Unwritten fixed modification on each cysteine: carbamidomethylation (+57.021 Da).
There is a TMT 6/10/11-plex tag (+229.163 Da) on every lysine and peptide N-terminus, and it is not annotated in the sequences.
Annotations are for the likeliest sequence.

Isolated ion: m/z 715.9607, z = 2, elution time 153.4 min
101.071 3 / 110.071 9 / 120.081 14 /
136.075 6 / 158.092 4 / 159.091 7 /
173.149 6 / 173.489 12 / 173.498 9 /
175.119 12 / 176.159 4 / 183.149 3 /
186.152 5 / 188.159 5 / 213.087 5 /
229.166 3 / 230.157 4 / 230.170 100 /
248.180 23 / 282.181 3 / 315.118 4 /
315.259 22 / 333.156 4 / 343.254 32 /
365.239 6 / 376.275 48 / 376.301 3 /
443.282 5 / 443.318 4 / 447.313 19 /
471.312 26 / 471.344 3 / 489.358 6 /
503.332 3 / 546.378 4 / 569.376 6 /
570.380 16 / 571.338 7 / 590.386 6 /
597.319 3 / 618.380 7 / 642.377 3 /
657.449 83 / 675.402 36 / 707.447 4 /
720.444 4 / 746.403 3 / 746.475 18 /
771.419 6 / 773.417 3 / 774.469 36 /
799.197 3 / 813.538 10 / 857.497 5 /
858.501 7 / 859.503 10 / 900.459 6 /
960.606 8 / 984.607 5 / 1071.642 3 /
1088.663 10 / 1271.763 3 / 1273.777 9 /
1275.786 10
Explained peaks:
y1 376.275
y2 447.313
y4 657.449
y6 813.538
y7 960.606
y8 1088.663
b1 343.254
b2 471.312
b3 618.380
b4 675.402
b5 774.469
b7 984.607
y8-17 1071.642
a1 315.259
a2 443.318
a3 590.386
a5 746.475
p-17(2+) 707.447
internal PLA 282.181
internal QFG 333.156
Q immonium 101.071
F immonium 120.081
intact tag 230.170
Top candidate: IQFGVPLAK
Confidence in the match: 99%
Precursor error: +0.4 ppm
Precursor neutral mass: 1429.907 Da
Probably mixed in: NVQAEEM[+15.9949]VEFSSGLK, charge 3, m/z 714.71; its peaks: b2 443.282, y2 489.358, y3 546.378, b3 571.338, b4 642.377, y5 720.444, b5 771.419, b6 900.459

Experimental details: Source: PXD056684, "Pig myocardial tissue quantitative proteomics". The analysed material came from Sus scrofa domesticus. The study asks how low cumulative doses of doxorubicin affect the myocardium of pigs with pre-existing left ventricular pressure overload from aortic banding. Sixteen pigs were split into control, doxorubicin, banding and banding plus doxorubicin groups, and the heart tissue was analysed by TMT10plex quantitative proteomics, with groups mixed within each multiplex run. Myocardial proteins were digested with trypsin on 30K filters and labelled with TMT10plex. Peptides were separated on a 50 cm C18 nano-column with a 300 min gradient and analysed on an Orbitrap Fusion by DDA with HCD fragmentation. Sample details: strain: Large White; material: myocardial tissue. Enzyme: trypsin. Run on Orbitrap Fusion, fragmented with HCD.